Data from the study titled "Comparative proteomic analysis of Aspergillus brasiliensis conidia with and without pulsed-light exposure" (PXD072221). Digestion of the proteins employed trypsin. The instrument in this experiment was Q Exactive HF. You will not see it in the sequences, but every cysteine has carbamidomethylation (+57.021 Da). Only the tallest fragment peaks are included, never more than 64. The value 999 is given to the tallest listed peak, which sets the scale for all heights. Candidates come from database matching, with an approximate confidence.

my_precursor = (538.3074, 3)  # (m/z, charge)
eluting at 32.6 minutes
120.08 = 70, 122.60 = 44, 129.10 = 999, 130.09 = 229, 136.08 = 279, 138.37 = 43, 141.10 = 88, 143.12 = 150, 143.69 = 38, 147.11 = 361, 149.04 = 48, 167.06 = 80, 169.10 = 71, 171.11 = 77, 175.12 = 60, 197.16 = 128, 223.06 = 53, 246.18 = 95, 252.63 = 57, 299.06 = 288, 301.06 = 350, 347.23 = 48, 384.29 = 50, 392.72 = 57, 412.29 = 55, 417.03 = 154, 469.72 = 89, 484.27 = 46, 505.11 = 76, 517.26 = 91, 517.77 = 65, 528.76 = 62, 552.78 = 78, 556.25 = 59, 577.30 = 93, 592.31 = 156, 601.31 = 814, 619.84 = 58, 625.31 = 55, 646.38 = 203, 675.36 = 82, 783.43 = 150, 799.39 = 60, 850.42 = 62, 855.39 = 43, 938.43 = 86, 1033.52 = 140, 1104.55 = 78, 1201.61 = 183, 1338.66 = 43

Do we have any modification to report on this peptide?
The answer is no.

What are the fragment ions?
147.11 -> y1; 246.18 -> y2; 347.23 -> y3; 646.38 -> y6; 783.43 -> y7; 1033.52 -> y9; 517.26 -> y9^2; 1104.55 -> y10; 552.78 -> y10^2; 1201.61 -> y11; 601.31 -> y11^2; 412.29 -> b4; 484.27 -> b9^2; 577.30 -> b11^2; 129.10 -> y1-18; 130.09 -> y1-17; 592.31 -> y11-18^2; 141.10 -> b3-18^2; 675.36 -> b13-18^2; 384.29 -> a4; 143.12 -> LG-28 internal; 169.10 -> PA internal; 171.11 -> LG internal; 556.25 -> PASYH internal; 136.08 -> Imm-Y

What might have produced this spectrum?
KLGLPASYHEGLTVK
Estimated probability: 99%
Other candidates: none

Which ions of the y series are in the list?
y1, y2, y3, y6, y7, y9, y10 and y11.

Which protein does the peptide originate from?
Rieske domain-containing protein (ASPBRDRAFT_43625, A0A1L9UKJ0), residues 165 to 179.

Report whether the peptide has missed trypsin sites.
1 altogether: after K1.